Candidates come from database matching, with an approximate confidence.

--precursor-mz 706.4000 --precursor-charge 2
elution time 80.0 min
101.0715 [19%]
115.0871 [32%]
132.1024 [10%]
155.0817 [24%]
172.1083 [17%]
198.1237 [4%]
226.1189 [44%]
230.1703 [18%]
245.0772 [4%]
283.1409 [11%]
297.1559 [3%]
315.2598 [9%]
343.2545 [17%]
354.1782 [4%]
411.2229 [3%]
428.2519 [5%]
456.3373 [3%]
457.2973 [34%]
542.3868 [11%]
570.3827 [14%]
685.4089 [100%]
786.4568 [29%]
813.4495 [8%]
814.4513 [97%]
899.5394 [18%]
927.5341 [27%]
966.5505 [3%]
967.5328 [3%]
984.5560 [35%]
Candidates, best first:
1. [+229.1629]-LNIDEIGPQAL (99%)
Modified residues: a TMT 6/10/11-plex tag on the N-terminus | Calculated monoisotopic mass: 1410.7921 Da | Mass error: -4.7 ppm | Share of listed intensity explained: 90% | Bond coverage: 8 of 10 | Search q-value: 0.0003 | Specificity: one end was not made by the enzyme
Identified fragments: y1 132.1024, y4 428.2519, b1 343.2545, b2 457.2973, b3 570.3827, b4 685.4089, b5 814.4513, b6 927.5341, b7 984.5560, y4-NH3 411.2229, b7-H2O 966.5505, b7-NH3 967.5328, a1 315.2598, a3 542.3868, a5 786.4568, a6 899.5394, internal GP 155.0817, internal PQ-CO 198.1237, internal PQ 226.1189, internal DE 245.0772, internal GPQ 283.1409, internal PQA 297.1559, internal GPQA 354.1782, imm(Q) 101.0715, cleaved tag 230.1703

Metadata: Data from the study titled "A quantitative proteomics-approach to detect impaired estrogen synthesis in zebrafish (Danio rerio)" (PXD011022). Biological source: Danio rerio. Sample details: material: testis; time: 21 days exposure. The digesting enzyme was trypsin. These spectra were measured on Q Exactive.